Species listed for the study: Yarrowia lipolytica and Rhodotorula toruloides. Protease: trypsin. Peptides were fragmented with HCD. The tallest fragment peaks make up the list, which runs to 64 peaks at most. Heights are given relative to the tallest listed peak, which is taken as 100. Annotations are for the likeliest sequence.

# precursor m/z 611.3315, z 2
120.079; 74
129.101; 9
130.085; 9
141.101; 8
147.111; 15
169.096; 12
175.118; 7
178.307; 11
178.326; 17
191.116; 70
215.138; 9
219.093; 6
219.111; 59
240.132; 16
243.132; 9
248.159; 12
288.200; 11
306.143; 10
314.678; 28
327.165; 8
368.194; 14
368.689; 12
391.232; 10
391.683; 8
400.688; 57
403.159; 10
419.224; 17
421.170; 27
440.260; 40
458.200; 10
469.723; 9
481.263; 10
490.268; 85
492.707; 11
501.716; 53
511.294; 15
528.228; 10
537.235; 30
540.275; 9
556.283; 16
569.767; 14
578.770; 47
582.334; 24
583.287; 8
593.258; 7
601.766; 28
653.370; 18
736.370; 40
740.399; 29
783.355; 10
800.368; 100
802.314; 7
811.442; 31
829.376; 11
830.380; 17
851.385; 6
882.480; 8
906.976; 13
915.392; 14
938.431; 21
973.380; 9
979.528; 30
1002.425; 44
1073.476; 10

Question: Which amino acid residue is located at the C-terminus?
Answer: Arginine, R.

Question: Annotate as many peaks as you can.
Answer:
175.118	y1 +R
440.260	y4 +PPA
511.294	y5 +A
582.334	y6 +A
653.370	y7 +A
740.399	y8 +S
811.442	y9 +A
882.480	y10 +A
979.528	y11 +P
490.268	y11++
243.132	b2 +LE
481.263	y11-H2O++
215.138	a2
240.132	internal PAA
327.165	internal PAAS

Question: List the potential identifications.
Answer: LEPAASAAAPPAR (confident, 99%)

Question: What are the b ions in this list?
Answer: b2.

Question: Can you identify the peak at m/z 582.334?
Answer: The ion y6 gives the peak at m/z 582.334; it corresponds to the last 6 residues (AAPPAR), charge 1+.